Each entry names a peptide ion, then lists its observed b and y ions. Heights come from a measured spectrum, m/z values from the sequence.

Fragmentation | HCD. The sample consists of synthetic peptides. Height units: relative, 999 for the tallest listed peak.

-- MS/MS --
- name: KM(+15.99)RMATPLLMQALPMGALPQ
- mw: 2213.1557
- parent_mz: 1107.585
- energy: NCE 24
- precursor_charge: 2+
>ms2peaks
147.076[28] y1+;
244.129[371] y2+;
357.213[53] y3+;
713.365[222] y7+;
735.364[22] b6+;
751.406[69] b13++;
826.449[35] y8+;
893.964[32] b16++;
929.482[164] b17++;
986.024[999] b18++;
1025.545[31] y10+;
1034.551[113] b19++;
1058.585[31] b9+;
1189.625[27] b10+;
1388.721[32] b12+;
1479.806[31] y14+;
1501.805[230] b13+;
1971.041[92] b18+

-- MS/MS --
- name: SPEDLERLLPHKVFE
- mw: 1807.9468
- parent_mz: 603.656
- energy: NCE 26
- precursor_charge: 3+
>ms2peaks
148.060[226] y1+;
185.092[331] b2+;
295.129[298] y2+;
314.135[126] b3+;
330.179[8] y5++;
378.706[700] y6++;
394.197[25] y3+;
414.198[290] b7++;
429.162[101] b4+;
435.248[56] y7++;
470.740[785] b8++;
522.292[107] y4+;
527.282[652] b9++;
569.840[76] y9++;
575.809[27] b10++;
634.362[107] y10++;
644.338[37] b11++;
659.351[80] y5+;
671.288[21] b6+;
690.904[129] y11++;
708.386[140] b12++;
748.417[306] y12++;
756.404[999] y6+;
757.920[225] b13++;
812.938[583] y13++;
827.389[54] b7+;
831.454[116] b14++;
861.465[90] y14++;
869.488[61] y7+;
940.473[228] b8+;
1053.557[174] b9+

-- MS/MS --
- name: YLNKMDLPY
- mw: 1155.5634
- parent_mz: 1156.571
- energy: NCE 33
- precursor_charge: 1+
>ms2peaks
277.155[347] b2+;
279.134[146] y2+;
391.198[303] b3+;
519.293[219] b4+;
650.333[423] b5+;
765.360[999] b6+;
766.380[62] y6+;
878.444[849] b7+;
880.423[30] y7+;
975.497[49] b8+

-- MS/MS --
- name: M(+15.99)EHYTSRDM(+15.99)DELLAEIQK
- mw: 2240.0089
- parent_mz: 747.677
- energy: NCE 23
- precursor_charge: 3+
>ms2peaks
147.113[243] y1+;
275.171[198] y2+;
388.255[117] y3+;
414.144[139] b3+;
649.742[361] b10++;
714.264[124] b11++;
770.806[413] b12++;
827.348[247] b13++;
832.912[413] y14++;
862.866[316] b14++;
914.443[696] y15++;
927.388[999] b15++;
982.973[389] y16++;
983.930[366] b16++;
1047.494[143] y17++;
1047.959[291] b17++

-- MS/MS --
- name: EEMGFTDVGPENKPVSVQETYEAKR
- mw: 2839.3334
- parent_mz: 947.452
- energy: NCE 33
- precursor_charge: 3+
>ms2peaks
175.119[331] y1+;
259.092[342] b2+;
303.214[56] y2+;
374.251[124] y3+;
447.154[55] b4+;
605.807[52] y10++;
666.357[79] y5+;
703.867[99] y12++;
767.405[168] y6+;
767.915[100] y13++;
896.447[214] y7+;
937.984[205] y16++;
966.495[469] y17++;
1016.029[179] y18++;
1024.506[279] y8+;
1073.542[141] y19++;
1123.574[91] y9+;
1124.066[244] y20++;
1210.606[282] y10+;
1226.111[132] y22++;
1291.631[78] y23++;
1309.675[62] y11+;
1406.727[999] y12+

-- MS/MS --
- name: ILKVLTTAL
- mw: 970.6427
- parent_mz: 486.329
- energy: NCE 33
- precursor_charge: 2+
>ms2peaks
132.102[999] y1+;
203.139[634] y2+;
227.175[230] b2+;
304.187[81] y3+;
405.234[61] y4+;
454.339[270] b4+;
567.423[104] b5+;
745.482[421] y7+;
769.518[140] b7+;
840.555[64] b8+;
858.566[170] y8+

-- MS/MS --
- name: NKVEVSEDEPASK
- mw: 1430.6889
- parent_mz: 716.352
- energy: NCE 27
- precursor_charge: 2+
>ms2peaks
147.113[145] y1+;
234.145[222] y2+;
243.145[425] b2+;
342.214[741] b3+;
402.235[276] y4+;
471.256[354] b4+;
531.277[216] y5+;
570.325[294] b5+;
862.379[516] y8+;
901.426[135] b8+;
961.447[557] y9+;
1030.469[220] b9+;
1090.490[999] y10+;
1189.558[854] y11+

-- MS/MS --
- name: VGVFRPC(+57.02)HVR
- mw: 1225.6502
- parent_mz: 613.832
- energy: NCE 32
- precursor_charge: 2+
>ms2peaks
157.097[82] b2+;
175.119[999] y1+;
256.166[140] b3+;
274.187[99] y2+;
334.668[52] y5++;
403.234[45] b4+;
411.246[65] y3+;
477.242[373] b8++;
486.253[107] y7++;
526.777[118] b9++;
535.787[90] y8++;
559.335[286] b5+;
564.298[75] y9++;
668.330[931] y5+;
816.419[57] b7+;
953.477[320] b8+;
1052.546[370] b9+;
1070.568[198] y8+